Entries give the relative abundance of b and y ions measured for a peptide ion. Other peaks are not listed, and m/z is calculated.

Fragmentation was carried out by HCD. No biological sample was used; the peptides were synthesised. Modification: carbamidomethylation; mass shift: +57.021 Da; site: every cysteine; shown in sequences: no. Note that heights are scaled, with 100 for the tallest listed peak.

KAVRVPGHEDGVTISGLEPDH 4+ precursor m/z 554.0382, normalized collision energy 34
156.077	52	y1
184.582	1	y3++
271.104	17	y2
305.645	3	y5++
363.865	1	b10+++
368.156	100	y3
377.672	4	y7++
382.872	5	b11+++
415.895	1	b12+++
423.259	8	b8++
449.577	8	b13+++
455.309	5	b4
487.780	12	b9++
497.199	16	y4
516.283	3	b15+++
545.294	23	b10++
554.377	12	b5
573.804	60	b11++
610.283	6	y5
623.339	56	b12++
667.305	25	y6
673.862	50	b13++
708.452	1	b7
730.404	7	b14++
754.337	40	y7
773.920	1	b15++
802.431	7	b16++
845.510	4	b8
867.421	3	y8
968.468	1	y9

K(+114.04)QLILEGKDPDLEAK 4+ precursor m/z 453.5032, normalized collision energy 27
147.113	7	y1
186.106	1	b2++
218.150	18	y2
242.648	3	b3++
299.190	1	b4++
336.682	2	y6++
347.193	4	y3
371.204	24	b2
405.547	5	y11+++
458.243	4	y8++
460.277	12	y4
484.288	77	b3
486.753	38	y9++
551.275	44	y10++
575.304	2	y5
597.372	35	b4
607.817	100	y11++
664.359	16	y12++
672.356	33	y6
676.364	2	b11++
710.456	5	b5
720.901	5	y13++
787.383	18	y7
915.478	2	y8
972.500	11	y9
1101.542	3	y10

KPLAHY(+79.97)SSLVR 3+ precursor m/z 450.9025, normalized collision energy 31
175.119	10	y1
274.187	3	y2
387.271	3	y3
395.686	2	b6++
410.276	3	b4
471.216	28	y7++
474.303	6	y4
506.734	38	y8++
547.335	3	b5
561.336	17	y5
563.276	24	y9++
611.803	100	y10++
804.365	25	y6
941.424	13	y7
1012.461	15	y8
1125.545	3	y9

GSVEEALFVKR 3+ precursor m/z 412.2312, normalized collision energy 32
145.061	17	b2
175.119	36	y1
201.645	1	y3++
244.129	1	b3
275.179	18	y4++
303.214	28	y2
331.721	19	y5++
367.240	22	y6++
402.282	52	y3
431.761	16	y7++
496.282	26	y8++
545.816	6	y9++
549.351	100	y4
662.435	37	y5
733.472	43	y6
862.515	23	y7
991.557	7	y8

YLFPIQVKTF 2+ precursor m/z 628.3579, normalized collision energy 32
166.086	25	y1
267.134	13	y2
277.155	100	b2
395.229	22	y3
416.750	37	y7++
424.223	4	b3
490.284	26	y8++
494.297	10	y4
622.356	20	y5
735.440	12	y6
832.493	55	y7
979.561	28	y8

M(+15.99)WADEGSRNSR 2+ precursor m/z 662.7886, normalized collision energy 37
175.119	16	y1
262.151	5	y2
334.122	8	b2
338.678	28	y6++
376.194	7	y3
403.199	100	y7++
405.159	5	b3
460.713	5	y8++
496.231	8	y9++
520.186	1	b4
589.271	19	y10++
676.349	4	y6
805.391	4	y7
920.418	3	y8
991.455	5	y9
1150.458	1	b10

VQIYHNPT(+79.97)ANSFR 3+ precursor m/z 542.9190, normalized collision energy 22
228.134	36	b2
341.218	3	b3
378.195	2	b6++
436.687	4	y7++
523.262	4	y4
562.238	6	y9++
594.299	4	y5
643.769	19	y10++
700.311	100	y11++
755.383	4	b6
764.341	12	y12++
872.366	4	y7
986.409	3	y8

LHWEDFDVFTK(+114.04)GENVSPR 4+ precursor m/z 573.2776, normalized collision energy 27
175.119	8	y1
251.150	18	b2
272.172	27	y2
286.661	3	y5++
341.153	3	b5++
359.204	93	y3
414.687	2	b6++
437.230	10	b3
458.272	22	y4
472.201	16	b7++
488.248	7	y12+++
500.762	34	y8++
551.286	74	y9++
566.272	13	b4
572.315	24	y5
624.820	98	y10++
674.354	17	y11++
681.299	42	b5
701.358	8	y6
731.868	9	y12++
758.379	49	y7
828.367	22	b6
916.916	5	b14++
943.394	100	b7
1000.517	8	y8
1042.463	35	b8
1101.565	5	y9
1189.531	6	b9

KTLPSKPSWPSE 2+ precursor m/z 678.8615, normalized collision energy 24
230.150	12	b2
235.092	4	y2
332.145	100	y3
343.234	36	b3
440.287	1	b4
507.748	11	y9++
513.293	3	b9++
518.225	6	y4
527.319	2	b5
561.819	11	b10++
564.290	12	y10++
605.335	17	b11++
614.814	2	y11++
655.414	24	b6
702.309	29	y6
830.404	3	y7
839.499	4	b8
917.436	3	y8
1014.489	73	y9
1025.578	60	b9
1127.573	21	y10
1228.621	22	y11